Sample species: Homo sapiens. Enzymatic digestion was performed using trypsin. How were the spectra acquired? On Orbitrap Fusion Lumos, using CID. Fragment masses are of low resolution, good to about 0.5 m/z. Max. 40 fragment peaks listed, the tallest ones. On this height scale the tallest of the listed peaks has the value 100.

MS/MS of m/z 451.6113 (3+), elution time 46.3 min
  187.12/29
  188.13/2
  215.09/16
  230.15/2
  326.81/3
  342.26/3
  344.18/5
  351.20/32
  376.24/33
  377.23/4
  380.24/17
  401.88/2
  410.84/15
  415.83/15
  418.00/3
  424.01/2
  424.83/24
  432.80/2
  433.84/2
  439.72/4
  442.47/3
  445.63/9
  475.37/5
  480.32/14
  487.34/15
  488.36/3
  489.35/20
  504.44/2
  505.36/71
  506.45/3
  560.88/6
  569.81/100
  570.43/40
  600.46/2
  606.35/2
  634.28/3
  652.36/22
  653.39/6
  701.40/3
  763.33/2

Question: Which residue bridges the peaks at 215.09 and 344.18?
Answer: The distance between the peaks is 129.09, which fits the residue mass of glutamate (E), 129.04.

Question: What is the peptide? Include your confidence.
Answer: TIEK[+229.1629]FEK[+229.1629]
Assignment confidence: 98%
Other possibilities: none in contention

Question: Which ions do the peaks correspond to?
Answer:
| m/z | ion |
|---|---|
| 376.24 | y1 |
| 652.36 | y3 |
| 326.81 | y3++ |
| 569.81 | y5++ |
| 380.24 | y5+++ |
| 215.09 | b2 |
| 344.18 | b3 |
| 701.40 | b4 |
| 351.20 | b4++ |
| 424.83 | b5++ |
| 489.35 | b6++ |
| 487.34 | y2-H2O |
| 634.28 | y3-H2O |
| 560.88 | y5-H2O++ |
| 342.26 | b4-H2O++ |
| 415.83 | b5-H2O++ |
| 480.32 | b6-H2O++ |
| 187.12 | a2 |
| 505.36 | y2 or y4++ |
| 445.63 | parent-H2O+++ |
| 377.23 | y1 M+1 |
| 488.36 | y2-H2O M+1 |
| 653.39 | y3 M+1 |

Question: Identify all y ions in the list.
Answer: y1, y3 and y5.